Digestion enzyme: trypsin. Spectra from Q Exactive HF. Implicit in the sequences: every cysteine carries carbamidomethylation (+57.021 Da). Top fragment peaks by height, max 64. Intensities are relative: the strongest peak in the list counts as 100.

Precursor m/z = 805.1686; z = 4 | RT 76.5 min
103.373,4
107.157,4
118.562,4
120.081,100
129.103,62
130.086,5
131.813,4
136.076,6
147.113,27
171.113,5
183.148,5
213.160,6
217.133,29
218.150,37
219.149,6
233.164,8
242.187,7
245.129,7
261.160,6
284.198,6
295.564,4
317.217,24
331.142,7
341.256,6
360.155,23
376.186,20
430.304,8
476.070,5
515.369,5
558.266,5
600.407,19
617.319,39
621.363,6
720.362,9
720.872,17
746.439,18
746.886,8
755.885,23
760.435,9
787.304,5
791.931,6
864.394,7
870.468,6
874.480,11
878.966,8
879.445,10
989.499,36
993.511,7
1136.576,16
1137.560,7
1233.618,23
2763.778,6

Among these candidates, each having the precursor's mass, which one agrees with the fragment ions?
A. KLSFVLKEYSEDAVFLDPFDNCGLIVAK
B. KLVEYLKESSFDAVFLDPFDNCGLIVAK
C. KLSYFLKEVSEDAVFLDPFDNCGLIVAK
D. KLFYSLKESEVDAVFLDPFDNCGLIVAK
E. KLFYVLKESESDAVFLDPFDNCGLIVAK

(B)

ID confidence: very strong, 99%
Fragment annotation: 120.081 is immonium F, 129.103 is y(1)-H2O, 617.319 is y(11)++, 218.150 is y(2), 989.499 is y(9), 217.133 is int PF-CO, 147.113 is y(1), 317.217 is y(3), 1233.618 is y(11), 360.155 is int DPF, 755.885 is b(13)++, 376.186 is int FLD, 600.407 is y(6), 746.439 is b(6), 1136.576 is y(10), 874.480 is y(8), 720.362 is b(12)++, 760.435 is y(7), 233.164 is int FL-CO, 430.304 is y(4), 746.886 is b(13)-H2O++, 878.966 is b(15)++, 245.129 is int PF, 242.187 is b(2), 331.142 is int CGL, 284.198 is int GLI, 261.160 is int FL, 341.256 is b(3), 136.076 is immonium Y, 213.160 is int LV, 130.086 is y(1)-NH3, 171.113 is int AV